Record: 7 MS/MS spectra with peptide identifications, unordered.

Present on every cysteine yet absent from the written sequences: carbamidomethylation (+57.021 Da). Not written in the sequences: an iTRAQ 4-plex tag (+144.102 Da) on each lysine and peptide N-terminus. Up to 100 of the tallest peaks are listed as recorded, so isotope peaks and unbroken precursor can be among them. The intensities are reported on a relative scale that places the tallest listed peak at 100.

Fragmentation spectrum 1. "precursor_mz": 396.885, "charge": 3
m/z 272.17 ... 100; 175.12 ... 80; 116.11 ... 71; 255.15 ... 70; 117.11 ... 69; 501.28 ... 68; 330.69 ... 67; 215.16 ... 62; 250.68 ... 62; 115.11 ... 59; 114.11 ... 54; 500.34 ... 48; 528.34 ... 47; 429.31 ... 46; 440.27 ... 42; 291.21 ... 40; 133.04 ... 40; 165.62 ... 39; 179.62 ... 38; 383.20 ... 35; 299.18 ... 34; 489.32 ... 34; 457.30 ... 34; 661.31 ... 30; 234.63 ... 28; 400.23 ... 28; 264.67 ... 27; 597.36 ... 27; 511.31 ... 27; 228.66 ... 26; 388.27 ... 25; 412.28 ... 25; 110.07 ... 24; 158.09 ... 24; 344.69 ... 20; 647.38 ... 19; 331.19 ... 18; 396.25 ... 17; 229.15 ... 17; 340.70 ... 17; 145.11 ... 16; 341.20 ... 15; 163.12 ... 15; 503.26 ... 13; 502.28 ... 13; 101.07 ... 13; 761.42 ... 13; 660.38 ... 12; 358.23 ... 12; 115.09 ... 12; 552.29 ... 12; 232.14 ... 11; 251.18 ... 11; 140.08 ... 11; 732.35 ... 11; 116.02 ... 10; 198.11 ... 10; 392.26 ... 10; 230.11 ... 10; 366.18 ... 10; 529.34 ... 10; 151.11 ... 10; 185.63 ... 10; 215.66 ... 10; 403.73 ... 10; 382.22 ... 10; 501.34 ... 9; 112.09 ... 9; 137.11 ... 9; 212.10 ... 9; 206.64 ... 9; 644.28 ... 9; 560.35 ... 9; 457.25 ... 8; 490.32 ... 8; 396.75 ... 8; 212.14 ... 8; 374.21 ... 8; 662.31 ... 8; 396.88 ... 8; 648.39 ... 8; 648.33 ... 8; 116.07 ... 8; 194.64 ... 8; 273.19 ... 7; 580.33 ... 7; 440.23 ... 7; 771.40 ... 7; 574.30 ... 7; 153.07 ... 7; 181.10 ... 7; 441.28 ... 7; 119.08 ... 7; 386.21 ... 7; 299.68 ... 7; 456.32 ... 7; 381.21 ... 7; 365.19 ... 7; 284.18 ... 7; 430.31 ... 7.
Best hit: RGVACTQPR 99%
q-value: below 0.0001 | Taxon: Mus musculus
Peak assignments: y1 at 175.12 | y2 at 272.17 | y3 at 400.23 | y4 at 501.28 | y5 at 661.31 | y6 at 732.35 | b1^2+ at 151.11 | b2 at 358.23 | b2^2+ at 179.62 | b3 at 457.30 | b3^2+ at 229.15 | b4 at 528.34 | b4^2+ at 264.67 | b5^2+ at 344.69 | y1-NH3 at 158.09 | y2-NH3 at 255.15 | y3-H2O at 382.22 | y3-NH3 at 383.20 | y5-NH3 at 644.28 | b3-NH3 at 440.27 | b4-NH3 at 511.31 | b6-H2O at 771.40 | b6-H2O^2+ at 386.21 | a3 at 429.31 | a4 at 500.34 | parent^3+ at 396.88 | int. TQ-H2O at 212.10 | int. TQ at 230.11 | imm. Q at 101.07 | imm. R-NH3 at 112.09 | imm. C(cam) at 133.04 | intact tag at 145.11 | tag reporter at 114.11 | tag reporter at 115.11 | tag reporter at 116.11 | tag reporter at 117.11 | a3 M+1 at 430.31 | b3-NH3 M+1 at 441.28 | y4 M+1 at 502.28 | b4 M+1 at 529.34 | y5 M+1 at 662.31

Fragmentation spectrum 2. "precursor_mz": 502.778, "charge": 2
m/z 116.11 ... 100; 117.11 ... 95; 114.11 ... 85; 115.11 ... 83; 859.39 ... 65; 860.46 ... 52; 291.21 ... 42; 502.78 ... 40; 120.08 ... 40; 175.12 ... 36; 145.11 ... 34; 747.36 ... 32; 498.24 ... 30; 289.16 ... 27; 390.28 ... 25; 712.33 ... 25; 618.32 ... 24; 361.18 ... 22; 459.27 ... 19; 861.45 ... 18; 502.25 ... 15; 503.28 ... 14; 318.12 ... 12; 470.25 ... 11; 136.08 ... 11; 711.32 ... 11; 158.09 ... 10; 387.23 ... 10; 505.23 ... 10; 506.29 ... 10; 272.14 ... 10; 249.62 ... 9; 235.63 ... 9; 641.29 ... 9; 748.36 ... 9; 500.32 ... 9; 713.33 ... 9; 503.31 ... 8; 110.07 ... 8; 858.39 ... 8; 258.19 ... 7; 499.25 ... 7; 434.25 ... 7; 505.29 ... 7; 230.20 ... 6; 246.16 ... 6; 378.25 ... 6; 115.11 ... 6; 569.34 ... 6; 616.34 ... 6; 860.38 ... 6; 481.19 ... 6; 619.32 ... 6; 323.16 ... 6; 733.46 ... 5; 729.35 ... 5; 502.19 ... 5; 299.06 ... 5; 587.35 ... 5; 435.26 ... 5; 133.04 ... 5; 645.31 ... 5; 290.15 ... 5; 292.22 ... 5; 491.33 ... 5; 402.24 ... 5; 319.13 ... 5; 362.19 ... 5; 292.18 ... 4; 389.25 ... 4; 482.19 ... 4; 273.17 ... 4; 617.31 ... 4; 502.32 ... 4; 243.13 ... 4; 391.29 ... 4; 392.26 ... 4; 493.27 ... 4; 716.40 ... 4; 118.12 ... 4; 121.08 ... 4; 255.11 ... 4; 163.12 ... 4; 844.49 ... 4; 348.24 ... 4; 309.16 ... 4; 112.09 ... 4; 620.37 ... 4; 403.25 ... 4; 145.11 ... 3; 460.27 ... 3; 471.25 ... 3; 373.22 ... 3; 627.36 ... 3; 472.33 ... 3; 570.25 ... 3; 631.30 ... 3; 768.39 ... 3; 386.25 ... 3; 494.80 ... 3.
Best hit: LELSENR 99%
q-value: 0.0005
Peak assignments: y1 at 175.12 | y2 at 289.16 | y4 at 505.23 | y5 at 618.32 | y6 at 747.36 | b1 at 258.19 | b2 at 387.23 | b3 at 500.32 | b4 at 587.35 | b5 at 716.40 | y1-NH3 at 158.09 | y2-NH3 at 272.14 | y6-H2O at 729.35 | b4-H2O at 569.34 | a1 at 230.20 | a3 at 472.33 | parent^2+ at 502.78 | imm. R-NH3 at 112.09 | intact tag at 145.11 | tag reporter at 114.11 | tag reporter at 115.11 | tag reporter at 115.11 | tag reporter at 116.11 | tag reporter at 117.11 | tag reporter M+1 at 118.12 | parent^2+ M+1 at 503.28 | y5 M+1 at 619.32 | y6 M+1 at 748.36

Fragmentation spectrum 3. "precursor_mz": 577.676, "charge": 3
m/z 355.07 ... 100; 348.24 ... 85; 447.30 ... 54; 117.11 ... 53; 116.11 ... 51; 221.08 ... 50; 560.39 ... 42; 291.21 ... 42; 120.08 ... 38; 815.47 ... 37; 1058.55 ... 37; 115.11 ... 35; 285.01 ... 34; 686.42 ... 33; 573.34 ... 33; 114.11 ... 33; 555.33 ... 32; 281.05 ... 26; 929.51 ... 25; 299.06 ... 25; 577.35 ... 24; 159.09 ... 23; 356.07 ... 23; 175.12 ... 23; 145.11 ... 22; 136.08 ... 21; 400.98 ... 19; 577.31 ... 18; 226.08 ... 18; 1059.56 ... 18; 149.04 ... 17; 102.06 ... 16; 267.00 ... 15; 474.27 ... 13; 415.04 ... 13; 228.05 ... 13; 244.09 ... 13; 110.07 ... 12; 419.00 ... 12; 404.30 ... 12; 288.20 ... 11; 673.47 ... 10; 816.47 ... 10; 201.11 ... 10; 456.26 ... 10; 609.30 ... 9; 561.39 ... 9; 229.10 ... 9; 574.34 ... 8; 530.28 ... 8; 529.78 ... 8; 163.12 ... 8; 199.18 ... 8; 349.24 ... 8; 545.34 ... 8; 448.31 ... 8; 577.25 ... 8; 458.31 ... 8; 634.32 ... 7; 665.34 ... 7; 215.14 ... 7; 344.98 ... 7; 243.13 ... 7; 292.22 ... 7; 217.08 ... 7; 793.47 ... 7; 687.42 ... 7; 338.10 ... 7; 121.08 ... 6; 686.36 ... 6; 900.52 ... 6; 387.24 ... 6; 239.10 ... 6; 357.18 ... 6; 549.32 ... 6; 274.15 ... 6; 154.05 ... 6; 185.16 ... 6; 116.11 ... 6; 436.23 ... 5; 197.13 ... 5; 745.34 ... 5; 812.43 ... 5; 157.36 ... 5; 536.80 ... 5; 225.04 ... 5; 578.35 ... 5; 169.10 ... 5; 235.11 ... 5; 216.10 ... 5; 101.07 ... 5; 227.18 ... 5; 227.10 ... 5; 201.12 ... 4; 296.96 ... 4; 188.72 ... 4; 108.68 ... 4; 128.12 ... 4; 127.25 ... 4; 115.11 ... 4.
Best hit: ELSVLENEILVGK 99%
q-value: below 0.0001 | Taxon: Mus musculus
Peak assignments: y1 at 291.21 | y2 at 348.24 | y3 at 447.30 | y4 at 560.39 | y5 at 673.47 | b1 at 274.15 | b2 at 387.24 | b3 at 474.27 | b4 at 573.34 | b5 at 686.42 | b6 at 815.47 | b7 at 929.51 | b8 at 1058.55 | b3-H2O at 456.26 | b4-H2O at 555.33 | a4 at 545.34 | int. LEN at 357.18 | imm. E at 102.06 | intact tag at 145.11 | tag reporter at 114.11 | tag reporter at 115.11 | tag reporter at 115.11 | tag reporter at 116.11 | tag reporter at 116.11 | tag reporter at 117.11 | y1 M+1 at 292.22 | y2 M+1 at 349.24 | y3 M+1 at 448.31 | y4 M+1 at 561.39 | b4 M+1 at 574.34 | b5 M+1 at 687.42 | b6 M+1 at 816.47 | b8 M+1 at 1059.56

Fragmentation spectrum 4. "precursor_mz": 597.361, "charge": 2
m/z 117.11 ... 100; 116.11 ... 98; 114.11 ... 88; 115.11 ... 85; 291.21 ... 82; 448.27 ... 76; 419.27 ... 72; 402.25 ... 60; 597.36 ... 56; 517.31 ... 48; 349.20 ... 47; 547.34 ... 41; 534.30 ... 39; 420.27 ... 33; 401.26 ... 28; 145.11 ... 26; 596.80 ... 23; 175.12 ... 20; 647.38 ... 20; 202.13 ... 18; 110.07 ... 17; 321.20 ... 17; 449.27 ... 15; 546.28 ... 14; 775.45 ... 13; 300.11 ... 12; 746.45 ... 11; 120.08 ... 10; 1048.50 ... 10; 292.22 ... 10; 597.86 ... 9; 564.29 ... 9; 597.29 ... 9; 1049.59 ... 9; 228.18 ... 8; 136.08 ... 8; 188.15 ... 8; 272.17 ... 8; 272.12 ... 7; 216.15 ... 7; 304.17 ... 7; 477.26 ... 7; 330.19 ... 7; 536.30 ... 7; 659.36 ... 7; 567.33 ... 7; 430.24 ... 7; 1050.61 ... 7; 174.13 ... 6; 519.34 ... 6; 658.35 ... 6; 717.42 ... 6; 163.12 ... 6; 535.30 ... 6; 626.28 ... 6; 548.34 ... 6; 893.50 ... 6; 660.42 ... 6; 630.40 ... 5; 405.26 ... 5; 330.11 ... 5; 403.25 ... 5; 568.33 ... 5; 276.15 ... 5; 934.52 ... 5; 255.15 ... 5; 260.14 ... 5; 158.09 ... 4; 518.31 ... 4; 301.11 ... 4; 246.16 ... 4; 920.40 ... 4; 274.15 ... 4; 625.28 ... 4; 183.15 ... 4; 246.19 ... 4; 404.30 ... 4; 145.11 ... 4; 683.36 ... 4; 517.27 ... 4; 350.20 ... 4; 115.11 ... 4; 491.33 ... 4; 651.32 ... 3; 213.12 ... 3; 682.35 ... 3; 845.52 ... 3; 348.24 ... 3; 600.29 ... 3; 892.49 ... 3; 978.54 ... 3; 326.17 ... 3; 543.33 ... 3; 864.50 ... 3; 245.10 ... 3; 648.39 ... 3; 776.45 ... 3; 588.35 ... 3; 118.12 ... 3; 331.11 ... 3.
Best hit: IEFLQQK 90%
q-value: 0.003 | Taxon: Mus musculus
Peak assignments: y1 at 291.21 | y2 at 419.27 | y3 at 547.34 | y4 at 660.42 | b3 at 534.30 | b4 at 647.38 | b5 at 775.45 | y2-H2O at 401.26 | y2-NH3 at 402.25 | parent-H2O^2+ at 588.35 | parent^2+ at 597.36 | int. FLQQ at 517.27 | imm. F at 120.08 | intact tag at 145.11 | tag reporter at 114.11 | tag reporter at 115.11 | tag reporter at 115.11 | tag reporter at 116.11 | tag reporter at 117.11 | tag reporter M+1 at 118.12 | y1 M+1 at 292.22 | y2 M+1 at 420.27 | b3 M+1 at 535.30 | y3 M+1 at 548.34 | b4 M+1 at 648.39 | b5 M+1 at 776.45

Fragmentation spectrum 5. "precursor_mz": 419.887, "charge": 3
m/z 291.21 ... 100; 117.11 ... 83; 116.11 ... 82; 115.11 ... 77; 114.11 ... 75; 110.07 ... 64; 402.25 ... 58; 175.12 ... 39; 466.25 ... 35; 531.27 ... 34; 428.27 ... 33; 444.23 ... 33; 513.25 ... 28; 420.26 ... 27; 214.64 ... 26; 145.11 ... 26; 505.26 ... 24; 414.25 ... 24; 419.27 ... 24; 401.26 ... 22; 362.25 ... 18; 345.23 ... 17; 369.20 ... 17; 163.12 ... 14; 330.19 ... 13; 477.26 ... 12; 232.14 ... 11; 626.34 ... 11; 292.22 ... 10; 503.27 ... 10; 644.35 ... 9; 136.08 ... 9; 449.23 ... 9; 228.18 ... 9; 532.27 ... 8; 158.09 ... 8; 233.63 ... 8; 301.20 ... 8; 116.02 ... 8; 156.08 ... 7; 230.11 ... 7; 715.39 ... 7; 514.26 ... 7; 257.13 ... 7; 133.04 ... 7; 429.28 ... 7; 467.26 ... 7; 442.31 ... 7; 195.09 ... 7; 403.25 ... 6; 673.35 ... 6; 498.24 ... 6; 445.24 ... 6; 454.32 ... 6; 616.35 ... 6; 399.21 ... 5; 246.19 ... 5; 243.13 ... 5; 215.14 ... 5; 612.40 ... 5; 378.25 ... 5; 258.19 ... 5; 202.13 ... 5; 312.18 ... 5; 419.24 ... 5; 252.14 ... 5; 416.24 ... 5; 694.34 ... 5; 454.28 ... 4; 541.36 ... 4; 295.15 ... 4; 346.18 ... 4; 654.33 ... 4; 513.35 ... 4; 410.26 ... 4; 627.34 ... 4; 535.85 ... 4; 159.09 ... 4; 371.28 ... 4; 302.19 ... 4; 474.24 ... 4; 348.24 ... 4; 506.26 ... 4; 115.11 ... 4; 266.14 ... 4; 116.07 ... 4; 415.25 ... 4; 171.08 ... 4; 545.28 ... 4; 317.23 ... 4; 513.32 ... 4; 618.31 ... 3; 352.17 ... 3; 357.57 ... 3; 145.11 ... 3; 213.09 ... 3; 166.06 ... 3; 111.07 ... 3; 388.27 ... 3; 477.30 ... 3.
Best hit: SLCVSTPGHR 99%
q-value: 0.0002 | Taxon: Mus musculus
Peak assignments: y1 at 175.12 | y2 at 312.18 | y3 at 369.20 | y4 at 466.25 | y4^2+ at 233.63 | y6 at 654.33 | b1 at 232.14 | b2 at 345.23 | b3 at 505.26 | y1-NH3 at 158.09 | y2-NH3 at 295.15 | y3-NH3 at 352.17 | y4-NH3 at 449.23 | b5-H2O at 673.35 | a2 at 317.23 | a3 at 477.26 | imm. H at 110.07 | imm. C(cam) at 133.04 | intact tag at 145.11 | tag reporter at 114.11 | tag reporter at 115.11 | tag reporter at 115.11 | tag reporter at 116.11 | tag reporter at 117.11 | imm. H M+1 at 111.07 | y4 M+1 at 467.26 | b3 M+1 at 506.26

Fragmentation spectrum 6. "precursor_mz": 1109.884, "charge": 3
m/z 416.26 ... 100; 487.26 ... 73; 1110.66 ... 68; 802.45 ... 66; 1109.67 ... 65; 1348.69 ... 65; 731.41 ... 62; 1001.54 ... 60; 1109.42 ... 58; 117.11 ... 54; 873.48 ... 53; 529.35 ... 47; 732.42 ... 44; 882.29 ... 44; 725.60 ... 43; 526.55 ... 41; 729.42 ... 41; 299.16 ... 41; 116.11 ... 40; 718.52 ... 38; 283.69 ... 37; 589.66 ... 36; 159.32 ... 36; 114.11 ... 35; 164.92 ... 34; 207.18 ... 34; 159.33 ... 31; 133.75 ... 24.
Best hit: TVAISDAAQLPQDYCTTPGGTLFSTTPGGTR 90%
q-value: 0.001 | Taxon: Mus musculus
Peak assignments: y5 at 487.26 | y14 at 1348.69 | b3 at 416.26 | b4 at 529.35 | b6 at 731.41 | b7 at 802.45 | b8 at 873.48 | b9 at 1001.54 | tag reporter at 114.11 | tag reporter at 116.11 | tag reporter at 117.11 | b6 M+1 at 732.42

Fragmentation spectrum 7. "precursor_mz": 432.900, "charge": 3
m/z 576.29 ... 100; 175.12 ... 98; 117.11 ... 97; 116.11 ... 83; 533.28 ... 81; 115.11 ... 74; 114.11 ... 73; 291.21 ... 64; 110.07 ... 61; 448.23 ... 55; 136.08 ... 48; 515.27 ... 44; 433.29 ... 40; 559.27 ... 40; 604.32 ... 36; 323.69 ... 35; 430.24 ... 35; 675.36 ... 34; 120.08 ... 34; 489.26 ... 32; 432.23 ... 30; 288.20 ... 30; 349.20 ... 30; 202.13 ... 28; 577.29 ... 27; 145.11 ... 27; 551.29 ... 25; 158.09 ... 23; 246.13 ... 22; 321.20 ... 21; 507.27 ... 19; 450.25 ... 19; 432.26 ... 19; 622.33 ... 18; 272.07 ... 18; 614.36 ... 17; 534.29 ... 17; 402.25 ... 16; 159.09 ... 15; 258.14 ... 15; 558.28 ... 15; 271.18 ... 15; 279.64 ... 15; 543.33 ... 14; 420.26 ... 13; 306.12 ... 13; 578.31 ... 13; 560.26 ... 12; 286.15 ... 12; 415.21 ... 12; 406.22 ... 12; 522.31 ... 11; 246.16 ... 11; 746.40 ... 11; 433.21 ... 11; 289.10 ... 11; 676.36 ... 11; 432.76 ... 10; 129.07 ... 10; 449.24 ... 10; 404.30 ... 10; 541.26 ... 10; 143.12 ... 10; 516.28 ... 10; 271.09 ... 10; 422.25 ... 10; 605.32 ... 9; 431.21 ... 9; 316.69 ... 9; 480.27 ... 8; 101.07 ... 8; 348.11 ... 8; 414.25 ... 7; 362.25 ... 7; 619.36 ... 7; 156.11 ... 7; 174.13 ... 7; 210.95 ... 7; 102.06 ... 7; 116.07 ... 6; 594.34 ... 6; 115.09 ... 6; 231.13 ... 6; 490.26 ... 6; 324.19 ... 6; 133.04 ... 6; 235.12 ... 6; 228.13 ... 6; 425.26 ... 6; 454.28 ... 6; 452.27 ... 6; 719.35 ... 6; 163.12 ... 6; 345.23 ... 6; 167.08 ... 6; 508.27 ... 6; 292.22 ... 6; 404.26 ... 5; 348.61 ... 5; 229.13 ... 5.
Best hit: GFTTAVQCLR 99%
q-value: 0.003 | Taxon: Mus musculus
Peak assignments: y1 at 175.12 | y2 at 288.20 | y3 at 448.23 | y4 at 576.29 | y5 at 675.36 | y6 at 746.40 | b1 at 202.13 | b2 at 349.20 | b3 at 450.25 | b4 at 551.29 | b5 at 622.33 | y1-NH3 at 158.09 | y2-NH3 at 271.18 | y3-NH3 at 431.21 | y4-H2O at 558.28 | y4-NH3 at 559.27 | b4-H2O at 533.28 | b5-H2O at 604.32 | a1 at 174.13 | a2 at 321.20 | a3 at 422.25 | a5 at 594.34 | int. VQ at 228.13 | int. QC at 289.10 | imm. Q at 101.07 | imm. F at 120.08 | imm. C(cam) at 133.04 | intact tag at 145.11 | tag reporter at 114.11 | tag reporter at 115.11 | tag reporter at 116.11 | tag reporter at 117.11 | y3 M+1 at 449.24 | b4-H2O M+1 at 534.29 | y4-NH3 M+1 at 560.26 | y4 M+1 at 577.29 | b5-H2O M+1 at 605.32 | y5 M+1 at 676.36

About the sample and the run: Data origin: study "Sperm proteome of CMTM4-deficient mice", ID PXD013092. The biological source of the sample is Mus musculus. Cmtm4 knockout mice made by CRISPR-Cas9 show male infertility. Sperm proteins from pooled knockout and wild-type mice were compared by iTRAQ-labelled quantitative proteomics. The sample: material: sperm; itraq mix: Cmtm4 knockout and wild type. For digestion, trypsin was used. Measurements were performed with Q Exactive as the instrument.